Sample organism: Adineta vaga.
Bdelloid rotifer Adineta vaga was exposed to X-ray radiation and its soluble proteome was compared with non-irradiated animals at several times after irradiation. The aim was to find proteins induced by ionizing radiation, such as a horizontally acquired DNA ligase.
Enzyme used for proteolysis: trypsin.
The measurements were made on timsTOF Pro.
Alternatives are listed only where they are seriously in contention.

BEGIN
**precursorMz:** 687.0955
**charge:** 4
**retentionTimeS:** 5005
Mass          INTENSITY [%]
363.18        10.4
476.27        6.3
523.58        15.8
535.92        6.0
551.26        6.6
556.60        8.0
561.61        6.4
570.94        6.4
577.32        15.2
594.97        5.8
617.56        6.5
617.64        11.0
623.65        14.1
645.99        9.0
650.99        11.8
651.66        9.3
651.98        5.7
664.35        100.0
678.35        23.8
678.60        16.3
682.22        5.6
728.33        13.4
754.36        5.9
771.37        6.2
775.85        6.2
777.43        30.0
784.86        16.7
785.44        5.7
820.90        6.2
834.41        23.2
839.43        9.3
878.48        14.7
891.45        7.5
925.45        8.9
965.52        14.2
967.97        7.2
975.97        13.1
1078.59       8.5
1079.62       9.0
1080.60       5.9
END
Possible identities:
1) TQDLEMDLKEHDLVLSTLSTITDK (confidence 90%)
Mass error: -9.5 ppm
Explained intensity: 61%
Cleavages seen: 11 of 23
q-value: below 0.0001
Neutral mass: 2744.353 Da
Peak identities:
| m/z | ion |
|---|---|
| 363.18 | y3 |
| 476.27 | y4 |
| 523.58 | b13^3 |
| 556.60 | b14^3 |
| 577.32 | y5 |
| 664.35 | y6 |
| 728.33 | b12^2 |
| 775.85 | b13-H2O^2 |
| 777.43 | y7 |
| 784.86 | b13^2 |
| 834.41 | b14^2 |
| 839.43 | y22^3 |
| 878.48 | y8 |
| 925.45 | b16-H2O^2 |
| 965.52 | y9 |
| 975.97 | b17-H2O^2 |
| 1078.59 | y10 |